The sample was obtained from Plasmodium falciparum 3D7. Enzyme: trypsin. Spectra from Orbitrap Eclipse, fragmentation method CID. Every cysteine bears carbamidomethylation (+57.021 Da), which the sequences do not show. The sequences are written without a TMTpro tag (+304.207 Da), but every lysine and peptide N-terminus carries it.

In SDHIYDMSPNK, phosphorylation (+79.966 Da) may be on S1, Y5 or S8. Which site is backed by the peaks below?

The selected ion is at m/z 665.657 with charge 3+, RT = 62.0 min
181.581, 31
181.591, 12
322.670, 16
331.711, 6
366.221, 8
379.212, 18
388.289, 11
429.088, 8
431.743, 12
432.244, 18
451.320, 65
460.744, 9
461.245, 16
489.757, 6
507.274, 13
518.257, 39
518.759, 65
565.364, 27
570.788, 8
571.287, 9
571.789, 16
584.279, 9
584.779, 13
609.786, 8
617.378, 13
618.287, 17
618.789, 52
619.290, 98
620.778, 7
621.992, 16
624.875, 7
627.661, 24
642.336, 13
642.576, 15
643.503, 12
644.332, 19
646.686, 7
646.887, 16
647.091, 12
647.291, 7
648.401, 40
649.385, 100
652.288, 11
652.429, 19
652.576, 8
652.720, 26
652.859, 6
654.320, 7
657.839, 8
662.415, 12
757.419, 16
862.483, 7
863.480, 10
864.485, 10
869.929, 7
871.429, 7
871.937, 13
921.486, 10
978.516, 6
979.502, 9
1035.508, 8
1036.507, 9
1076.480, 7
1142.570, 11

Checked against b5(2+) at 460.744, b6(2+) at 518.257 and b6 at 1035.508: S8 fits, no fit for Y5. Evidence: b4(2+) at 379.212, b6(2+) at 518.257 and b3 at 644.332. Fits S8. Does not fit S1. The site is S8: SDHIYDMS(ph)PNK.

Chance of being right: 0.99
Ion assignments: 451.320: y1; 565.364: y2; 662.415: y3; 331.711: y3(2+); 507.274: b2; 644.332: b3; 322.670: b3(2+); 757.419: b4; 379.212: b4(2+); 460.744: b5(2+); 1035.508: b6; 518.257: b6(2+); 366.221: y4-98(2+); 862.483: y5-98; 431.743: y5-98(2+); 570.788: y7-98(2+); 618.287: b8-98(2+); 571.287: y7-98(2+) 13C; 1036.507: b6 13C